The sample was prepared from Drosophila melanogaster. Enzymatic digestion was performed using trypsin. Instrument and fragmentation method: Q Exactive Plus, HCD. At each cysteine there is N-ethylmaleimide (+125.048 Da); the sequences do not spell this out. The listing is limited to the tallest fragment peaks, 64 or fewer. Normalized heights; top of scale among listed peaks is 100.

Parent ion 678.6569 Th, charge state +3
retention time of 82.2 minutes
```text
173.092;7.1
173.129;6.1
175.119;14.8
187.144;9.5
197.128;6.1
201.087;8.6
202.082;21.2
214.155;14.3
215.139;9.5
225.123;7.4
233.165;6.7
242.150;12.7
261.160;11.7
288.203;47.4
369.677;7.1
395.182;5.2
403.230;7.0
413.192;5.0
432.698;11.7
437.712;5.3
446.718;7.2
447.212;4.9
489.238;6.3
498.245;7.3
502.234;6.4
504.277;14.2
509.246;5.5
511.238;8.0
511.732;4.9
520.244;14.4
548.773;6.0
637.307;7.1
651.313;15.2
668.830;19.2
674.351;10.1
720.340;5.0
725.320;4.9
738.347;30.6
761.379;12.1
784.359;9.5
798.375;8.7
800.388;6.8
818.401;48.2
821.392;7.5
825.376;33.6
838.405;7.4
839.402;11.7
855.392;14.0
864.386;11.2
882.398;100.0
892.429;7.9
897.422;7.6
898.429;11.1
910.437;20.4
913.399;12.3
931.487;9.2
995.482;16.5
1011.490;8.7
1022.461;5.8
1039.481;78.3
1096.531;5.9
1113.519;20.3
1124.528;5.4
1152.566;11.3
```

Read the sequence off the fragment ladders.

The precursor has m/z 678.6569 and charge 3+, which gives a neutral mass of 2032.949 Da.

y ions in order from the C-terminus, measured from water plus a proton (19.018):
y1 175.119: +156.101 = R
y2 288.203: +113.084 = L/I
y3 403.230: +115.027 = D
y4 504.277: +101.047 = T
y5 651.313: +147.036 = M(+15.99)
y7 825.376: +174.063 = tentatively S + S
y8 882.398: +57.022 = G
y9 995.482: +113.084 = L/I
y10 1124.528: +129.046 = E
Subtract the last y ion from the whole peptide (MH+): 909.43 = a gap that this step does not resolve

The b-ion series, read from the N-terminus, with a start of 1.007 (one proton):
b2 202.082: +201.075 = a gap consistent with N + S
b(n) 509.246: +307.164 = a gap that this step does not resolve
b(n) 637.307: +128.061 = Q
b(n) 738.347: +101.040 = T
b(n) 839.402: +101.055 = T
b(n) 910.437: +71.035 = A
b(n) 1039.481: +129.044 = E
b(n) 1152.566: +113.085 = L/I

Together the steps give [201.075 Da][307.164 Da]QTTAELG[174.063 Da]M(+15.99)TDLR, with each open stretch written as its mass. Each L may be isoleucine.

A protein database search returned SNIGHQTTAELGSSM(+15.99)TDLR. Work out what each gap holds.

SN accounts for the 201.075 gap (calc. 201.075).
IGH accounts for the 307.164 gap (calc. 307.164).
SS accounts for the 174.063 gap (calc. 174.064).
Peptide mass: 2032.948 Da (calculated).

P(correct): 99%
Annotation:
| m/z | ion |
|---|---|
| 173.09 | TA internal |
| 175.12 | y1 |
| 201.09 | AE internal |
| 202.08 | b2 |
| 288.20 | y2 |
| 369.68 | b7++ |
| 403.23 | y3 |
| 413.19 | y7++ |
| 432.70 | y8-H2O++ |
| 446.72 | b9-H2O++ |
| 447.21 | b9-NH3++ |
| 489.24 | y9-H2O++ |
| 498.25 | y9++ |
| 504.28 | y4 |
| 509.25 | b5 |
| 511.24 | b10-H2O++ |
| 511.73 | b10-NH3++ |
| 520.24 | b10++ |
| 637.31 | b6 |
| 651.31 | y5 |
| 674.35 | y6-CH4SO |
| 720.34 | b7-H2O |
| 738.35 | b7 |
| 761.38 | y7-CH4SO |
| 818.40 | y8-CH4SO |
| 821.39 | b8-H2O |
| 825.38 | y7 |
| 839.40 | b8 |
| 864.39 | y8-H2O |
| 882.40 | y8 |
| 892.43 | b9-H2O |
| 910.44 | b9 |
| 931.49 | y9-CH4SO |
| 995.48 | y9 |
| 1011.49 | a10 |
| 1022.46 | b10-NH3 |
| 1039.48 | b10 |
| 1124.53 | y10 |
| 1152.57 | b11 |